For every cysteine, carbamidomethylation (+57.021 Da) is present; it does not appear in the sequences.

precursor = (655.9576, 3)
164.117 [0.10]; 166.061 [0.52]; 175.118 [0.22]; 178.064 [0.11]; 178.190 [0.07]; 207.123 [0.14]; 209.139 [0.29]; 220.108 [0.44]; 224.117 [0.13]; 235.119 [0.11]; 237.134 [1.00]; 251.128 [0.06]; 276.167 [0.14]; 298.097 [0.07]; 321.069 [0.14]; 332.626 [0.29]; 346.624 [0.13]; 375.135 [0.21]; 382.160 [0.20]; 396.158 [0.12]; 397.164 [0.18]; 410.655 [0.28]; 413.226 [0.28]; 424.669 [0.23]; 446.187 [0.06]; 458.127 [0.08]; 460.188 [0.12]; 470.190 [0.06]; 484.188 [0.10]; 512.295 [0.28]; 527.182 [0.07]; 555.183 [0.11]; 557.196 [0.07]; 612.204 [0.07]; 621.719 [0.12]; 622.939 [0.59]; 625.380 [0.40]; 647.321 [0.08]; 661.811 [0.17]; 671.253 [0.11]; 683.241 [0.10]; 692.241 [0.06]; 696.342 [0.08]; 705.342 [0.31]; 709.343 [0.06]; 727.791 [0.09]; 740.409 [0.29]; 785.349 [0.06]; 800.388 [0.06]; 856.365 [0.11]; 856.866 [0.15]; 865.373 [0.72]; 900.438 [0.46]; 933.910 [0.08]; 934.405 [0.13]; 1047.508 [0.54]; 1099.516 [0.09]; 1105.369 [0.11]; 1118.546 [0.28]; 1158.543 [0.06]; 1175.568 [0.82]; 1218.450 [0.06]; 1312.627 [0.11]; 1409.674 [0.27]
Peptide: VHCCPHGAFCDLVHTR (0.99)
Calculated monoisotopic mass: 1964.8556 Da; Error: -2.4 ppm; Cleavages seen: 15 of 15; From protein: Progranulin (GRN, P28799); Position in protein: 162-177; Species: Homo sapiens; Stretches of unproven order: none
What each peak is:
| m/z | ion |
|---|---|
| 175.118 | y_1 |
| 207.123 | PH-28 internal |
| 209.139 | a_2 |
| 235.119 | PH internal |
| 237.134 | b_2 |
| 276.167 | y_2 |
| 298.097 | HC internal |
| 321.069 | CC internal |
| 396.158 | b_6(2+) |
| 397.164 | b_3 |
| 413.226 | y_3 |
| 424.669 | b_7(2+) |
| 458.127 | HCC internal |
| 460.188 | b_8(2+) |
| 512.295 | y_4 |
| 555.183 | HCCP internal |
| 557.196 | b_4 |
| 622.939 | y_15(3+) |
| 625.380 | y_5 |
| 671.253 | b_11(2+) |
| 696.342 | y_12-18(2+) |
| 705.342 | y_12(2+) |
| 727.791 | b_12(2+) |
| 740.409 | y_6 |
| 785.349 | y_13(2+) |
| 856.365 | y_14-18(2+) |
| 856.866 | y_14-17(2+) |
| 865.373 | y_14(2+) |
| 900.438 | y_7 |
| 933.910 | y_15(2+) |
| 934.405 | y_15(2+) isotope |
| 1047.508 | y_8 |
| 1118.546 | y_9 |
| 1158.543 | y_10-17 |
| 1175.568 | y_10 |
| 1312.627 | y_11 |
| 1409.674 | y_12 |

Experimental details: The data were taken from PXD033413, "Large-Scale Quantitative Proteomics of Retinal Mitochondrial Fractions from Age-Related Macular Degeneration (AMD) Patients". Organism: Homo sapiens. Sample conditions: material: retinal pigment epithelium, organelle-enriched fraction; clinical group: early AMD (Minnesota Grading System stage 2). The sample was digested using trypsin. Instrument of acquisition: Orbitrap Fusion Lumos.